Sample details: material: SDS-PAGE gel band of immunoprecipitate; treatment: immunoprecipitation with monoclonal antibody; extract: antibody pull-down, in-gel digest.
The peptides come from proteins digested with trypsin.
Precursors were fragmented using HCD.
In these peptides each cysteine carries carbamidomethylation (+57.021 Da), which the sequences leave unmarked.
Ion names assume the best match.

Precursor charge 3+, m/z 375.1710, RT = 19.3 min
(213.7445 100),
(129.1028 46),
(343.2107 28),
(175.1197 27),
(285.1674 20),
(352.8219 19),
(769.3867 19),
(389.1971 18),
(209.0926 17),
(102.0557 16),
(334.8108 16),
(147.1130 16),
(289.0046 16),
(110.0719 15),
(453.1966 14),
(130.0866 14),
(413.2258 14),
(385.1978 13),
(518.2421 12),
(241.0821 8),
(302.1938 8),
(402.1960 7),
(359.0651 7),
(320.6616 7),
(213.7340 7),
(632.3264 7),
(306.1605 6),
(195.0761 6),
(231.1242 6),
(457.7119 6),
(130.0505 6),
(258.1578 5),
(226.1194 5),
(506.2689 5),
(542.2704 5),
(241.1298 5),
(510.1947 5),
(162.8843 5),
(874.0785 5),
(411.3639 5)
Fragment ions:
m/z 175.1197: y1
m/z 306.1605: y2
m/z 453.1966: y3
m/z 285.1674: b2
m/z 413.2258: b3
m/z 542.2704: b4
m/z 389.1971: y3-CH4SO
m/z 518.2421: y4-CH4SO
m/z 102.0557: imm(E)
Rank 1: RQQEEM[Oxidation]MR (fairly high); alternatively RQQEEMM[Oxidation]R (very low)
The site of the modification is ambiguous.
Mods: oxidation on M6; Mass error: +0.1 ppm; Cleavages seen: 6 of 7; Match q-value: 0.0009; Protein: Non-POU domain-containing octamer-binding protein (NONO, Q15233); Position in protein: 357-364; Observed mass: 1122.491 Da; Order not shown by the fragments: R1-Q2